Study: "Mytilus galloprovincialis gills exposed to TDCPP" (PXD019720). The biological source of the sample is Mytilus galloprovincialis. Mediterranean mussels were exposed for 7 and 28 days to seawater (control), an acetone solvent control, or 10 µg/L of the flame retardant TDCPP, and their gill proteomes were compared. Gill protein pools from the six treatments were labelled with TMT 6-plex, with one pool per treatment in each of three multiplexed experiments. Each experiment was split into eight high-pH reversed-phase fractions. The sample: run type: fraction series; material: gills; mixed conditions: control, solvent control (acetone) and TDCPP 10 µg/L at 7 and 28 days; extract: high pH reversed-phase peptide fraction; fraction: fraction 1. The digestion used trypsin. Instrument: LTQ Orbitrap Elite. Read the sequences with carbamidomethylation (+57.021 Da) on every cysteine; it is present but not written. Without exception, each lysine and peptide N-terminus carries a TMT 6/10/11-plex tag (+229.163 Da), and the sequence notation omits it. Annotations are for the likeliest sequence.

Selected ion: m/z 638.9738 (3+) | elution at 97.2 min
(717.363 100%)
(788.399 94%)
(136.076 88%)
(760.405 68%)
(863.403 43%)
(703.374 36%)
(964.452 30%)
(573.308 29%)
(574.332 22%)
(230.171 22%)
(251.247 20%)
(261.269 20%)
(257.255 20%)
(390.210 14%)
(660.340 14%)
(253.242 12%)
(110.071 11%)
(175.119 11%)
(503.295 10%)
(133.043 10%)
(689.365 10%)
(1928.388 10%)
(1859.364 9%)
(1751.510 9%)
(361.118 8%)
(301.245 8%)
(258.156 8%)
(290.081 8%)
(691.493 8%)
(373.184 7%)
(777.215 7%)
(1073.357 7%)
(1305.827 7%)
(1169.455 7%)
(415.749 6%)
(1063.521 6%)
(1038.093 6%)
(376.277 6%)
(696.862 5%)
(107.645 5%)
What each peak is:
175.119 y1
390.210 y3
503.295 y4
574.332 y5
703.374 y6
863.403 y7
964.452 y8
573.308 b3
660.340 b4
717.363 b5
788.399 b6
258.156 y2-H2O
373.184 y3-NH3
301.245 a1
689.365 a5
760.405 a6
290.081 internal-CE
361.118 internal-CEA
133.043 imm C(cam)
136.076 imm Y
230.171 cleaved tag
Matches:
* VEDSGAYTCEAINTR - very high, 99%
Modified residues: only the fixed ones; Calculated mass: 1913.8992 Da; Error: +0.2 ppm; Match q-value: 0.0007; Species: Mytilus galloprovincialis; Observed mass: 1913.900 Da